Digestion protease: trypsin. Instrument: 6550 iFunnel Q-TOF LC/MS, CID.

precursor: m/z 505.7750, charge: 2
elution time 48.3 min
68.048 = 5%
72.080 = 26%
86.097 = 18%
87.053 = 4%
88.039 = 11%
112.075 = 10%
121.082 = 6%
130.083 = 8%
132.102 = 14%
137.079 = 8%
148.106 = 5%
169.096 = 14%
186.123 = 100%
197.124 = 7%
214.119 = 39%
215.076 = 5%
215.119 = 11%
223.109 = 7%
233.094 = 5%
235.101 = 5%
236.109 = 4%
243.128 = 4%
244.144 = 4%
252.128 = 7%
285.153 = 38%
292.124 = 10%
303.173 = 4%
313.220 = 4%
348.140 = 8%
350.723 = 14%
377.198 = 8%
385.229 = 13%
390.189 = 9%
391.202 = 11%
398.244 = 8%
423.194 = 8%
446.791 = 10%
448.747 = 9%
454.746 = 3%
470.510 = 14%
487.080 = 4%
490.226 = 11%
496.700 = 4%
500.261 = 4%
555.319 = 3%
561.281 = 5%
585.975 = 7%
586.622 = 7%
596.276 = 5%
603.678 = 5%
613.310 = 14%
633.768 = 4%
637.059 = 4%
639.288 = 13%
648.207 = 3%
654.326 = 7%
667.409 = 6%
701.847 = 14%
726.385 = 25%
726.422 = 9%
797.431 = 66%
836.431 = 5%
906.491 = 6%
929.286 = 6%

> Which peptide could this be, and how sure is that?
#1 NVALYQFR [95%]

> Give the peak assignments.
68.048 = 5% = n/a
72.080 = 26% = Imm-V
86.097 = 18% = Imm-L/I
87.053 = 4% = n/a
88.039 = 11% = n/a
112.075 = 10% = n/a
121.082 = 6% = n/a
130.083 = 8% = n/a
132.102 = 14% = n/a
137.079 = 8% = n/a
148.106 = 5% = n/a
169.096 = 14% = n/a
186.123 = 100% = a2
197.124 = 7% = n/a
214.119 = 39% = b2
215.076 = 5% = n/a
215.119 = 11% = n/a
223.109 = 7% = n/a
233.094 = 5% = n/a
235.101 = 5% = n/a
236.109 = 4% = n/a
243.128 = 4% = n/a
244.144 = 4% = n/a
252.128 = 7% = n/a
285.153 = 38% = b3
292.124 = 10% = n/a
303.173 = 4% = n/a
313.220 = 4% = n/a
348.140 = 8% = n/a
350.723 = 14% = n/a
377.198 = 8% = n/a
385.229 = 13% = n/a
390.189 = 9% = n/a
391.202 = 11% = n/a
398.244 = 8% = b4
423.194 = 8% = n/a
446.791 = 10% = n/a
448.747 = 9% = y7++
454.746 = 3% = n/a
470.510 = 14% = n/a
487.080 = 4% = n/a
490.226 = 11% = n/a
496.700 = 4% = n/a
500.261 = 4% = n/a
555.319 = 3% = n/a
561.281 = 5% = n/a
585.975 = 7% = n/a
586.622 = 7% = n/a
596.276 = 5% = y4-NH3
603.678 = 5% = n/a
613.310 = 14% = y4
633.768 = 4% = n/a
637.059 = 4% = n/a
639.288 = 13% = n/a
648.207 = 3% = n/a
654.326 = 7% = n/a
667.409 = 6% = n/a
701.847 = 14% = n/a
726.385 = 25% = y5
726.422 = 9% = n/a
797.431 = 66% = y6
836.431 = 5% = b7
906.491 = 6% = n/a
929.286 = 6% = n/a

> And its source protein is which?
Proteasome subunit beta (L484_002590, W9SNM7, Morus notabilis), residues 63 to 70.

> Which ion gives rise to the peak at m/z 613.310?
At m/z 613.310 the ion is y4, which denotes the last 4 residues (YQFR), charge 1+.